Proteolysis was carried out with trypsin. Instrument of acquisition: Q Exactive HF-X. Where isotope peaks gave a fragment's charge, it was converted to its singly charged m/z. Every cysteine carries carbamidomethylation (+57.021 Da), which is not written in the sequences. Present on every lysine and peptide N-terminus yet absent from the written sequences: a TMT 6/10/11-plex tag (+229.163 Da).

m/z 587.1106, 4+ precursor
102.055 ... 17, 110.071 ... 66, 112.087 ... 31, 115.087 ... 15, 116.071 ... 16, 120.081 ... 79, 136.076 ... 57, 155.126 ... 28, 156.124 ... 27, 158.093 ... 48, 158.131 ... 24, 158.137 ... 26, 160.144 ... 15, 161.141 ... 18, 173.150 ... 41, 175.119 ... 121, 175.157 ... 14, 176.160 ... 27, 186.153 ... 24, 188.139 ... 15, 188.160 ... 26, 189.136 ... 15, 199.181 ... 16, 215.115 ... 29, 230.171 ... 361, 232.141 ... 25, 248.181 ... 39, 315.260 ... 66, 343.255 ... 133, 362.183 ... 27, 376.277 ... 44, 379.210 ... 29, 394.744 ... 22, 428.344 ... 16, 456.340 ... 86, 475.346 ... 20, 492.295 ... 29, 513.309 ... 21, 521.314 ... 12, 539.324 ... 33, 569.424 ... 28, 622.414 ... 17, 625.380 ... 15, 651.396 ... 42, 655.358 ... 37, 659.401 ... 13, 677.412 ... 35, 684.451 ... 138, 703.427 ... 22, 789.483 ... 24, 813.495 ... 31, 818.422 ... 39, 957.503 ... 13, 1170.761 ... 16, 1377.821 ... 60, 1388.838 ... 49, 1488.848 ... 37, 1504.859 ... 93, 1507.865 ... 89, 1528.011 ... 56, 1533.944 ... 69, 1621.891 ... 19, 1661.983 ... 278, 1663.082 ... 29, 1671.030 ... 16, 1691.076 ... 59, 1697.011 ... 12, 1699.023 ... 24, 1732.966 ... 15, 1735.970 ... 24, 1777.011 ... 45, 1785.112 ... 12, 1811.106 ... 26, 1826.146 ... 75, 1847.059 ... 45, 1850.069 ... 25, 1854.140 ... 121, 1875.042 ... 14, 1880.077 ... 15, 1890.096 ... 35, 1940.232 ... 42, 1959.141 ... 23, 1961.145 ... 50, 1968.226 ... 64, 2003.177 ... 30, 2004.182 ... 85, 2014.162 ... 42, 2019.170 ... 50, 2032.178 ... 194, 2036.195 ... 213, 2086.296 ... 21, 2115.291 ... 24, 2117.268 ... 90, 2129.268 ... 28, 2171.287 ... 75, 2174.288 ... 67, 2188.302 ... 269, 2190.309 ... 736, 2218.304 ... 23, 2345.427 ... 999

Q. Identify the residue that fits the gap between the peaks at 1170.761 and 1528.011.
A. Observed difference: 357.250. Matching residue: lysine (K) with a TMT 6/10/11-plex tag. Residue mass: 357.258.

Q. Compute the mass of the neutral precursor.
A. 2344.413 Da, obtained as 4 × (m/z − 1.00728).

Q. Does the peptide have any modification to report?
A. No modifications to list.

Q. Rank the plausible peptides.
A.
#1 LIIDEKKYYLFGR | 99%

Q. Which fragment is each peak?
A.
ion	m/z
precursor	2345.427
cleaved tag	230.171
y9	1661.983
b4	684.451
b1	343.255
y1	175.119
b9	1854.140
b2	456.340
imm(F)	120.081
a9	1826.146
a1	315.260
b8	1691.076
imm(Y)	136.076
b7	1528.011
y1-NH3	158.093
y10	1777.011
y6	818.422
y5	655.358
y11	1890.096
b5	813.495
imm(R-NH3)	112.087
y12	2003.177
y4	492.295
a8	1663.082
y2-NH3	215.115
y3	379.210
b3	569.424
y3-NH3	362.183
y2	232.141
imm(E)	102.055
b6	1170.761
a2	428.344

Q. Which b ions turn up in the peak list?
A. b1, b2, b3, b4, b5, b6, b7, b8 and b9.

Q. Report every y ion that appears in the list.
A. y1, y2, y3, y4, y5, y6, y9, y10, y11 and y12.

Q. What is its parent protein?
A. Nuclear inhibitor of protein phosphatase 1 (PPP1R8, Q12972), residues 41 to 53.